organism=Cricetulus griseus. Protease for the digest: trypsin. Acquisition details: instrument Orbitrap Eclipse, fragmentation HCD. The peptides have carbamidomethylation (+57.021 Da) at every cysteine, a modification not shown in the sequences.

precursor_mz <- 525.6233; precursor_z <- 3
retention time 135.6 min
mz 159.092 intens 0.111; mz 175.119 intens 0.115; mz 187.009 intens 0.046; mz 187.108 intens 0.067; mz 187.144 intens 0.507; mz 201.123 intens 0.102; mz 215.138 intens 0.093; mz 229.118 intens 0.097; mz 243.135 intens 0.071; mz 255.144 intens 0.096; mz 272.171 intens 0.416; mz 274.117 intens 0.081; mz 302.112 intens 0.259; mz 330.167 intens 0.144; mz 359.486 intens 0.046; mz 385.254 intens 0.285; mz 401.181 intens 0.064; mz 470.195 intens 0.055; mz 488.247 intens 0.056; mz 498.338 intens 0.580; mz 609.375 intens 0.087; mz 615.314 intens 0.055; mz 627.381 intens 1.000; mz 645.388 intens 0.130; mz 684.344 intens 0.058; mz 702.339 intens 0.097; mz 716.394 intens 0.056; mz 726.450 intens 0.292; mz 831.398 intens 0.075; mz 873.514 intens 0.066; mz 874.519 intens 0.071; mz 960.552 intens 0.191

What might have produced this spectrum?
TIDWVSFVEIIPR
Probability: 0.99
Other candidates: none

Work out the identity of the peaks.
{"175.12": "y1", "272.17": "y2", "385.25": "y3", "498.34": "y4", "627.38": "y5", "726.45": "y6", "873.51": "y7", "960.55": "y8", "215.14": "b2", "330.17": "b3", "615.31": "b5", "702.34": "b6", "255.14": "y2-NH3", "609.38": "y5-H2O", "684.34": "b6-H2O", "831.40": "b7-H2O", "187.14": "a2", "187.11": "int VS", "201.12": "int ID-CO", "229.12": "int ID", "243.14": "int EI", "274.12": "int DW-CO", "302.11": "int DW", "401.18": "int DWV", "159.09": "imm. W", "874.52": "y7 13C"}

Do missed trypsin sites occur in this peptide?
Count: 0.